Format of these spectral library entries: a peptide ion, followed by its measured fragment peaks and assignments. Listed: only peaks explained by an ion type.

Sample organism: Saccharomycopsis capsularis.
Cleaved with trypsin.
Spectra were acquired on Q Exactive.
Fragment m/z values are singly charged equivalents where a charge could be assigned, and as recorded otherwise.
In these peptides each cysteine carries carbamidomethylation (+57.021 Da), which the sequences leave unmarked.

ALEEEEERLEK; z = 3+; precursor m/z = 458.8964
102.055 207 imm(E)
129.102 400 y1-H2O
130.086 290 y1-NH3
147.112 322 y1
157.133 999 a2
185.128 171 b2
466.741 33 y7²⁺
528.277 31 internal EERL
545.338 39 y4
674.372 78 y5
803.419 95 y6
914.449 34 y7-H2O
932.461 148 y7
1043.495 133 y8-H2O
1061.512 135 y8
1172.538 360 y9-H2O
1190.546 171 y9
Reliability: 0.99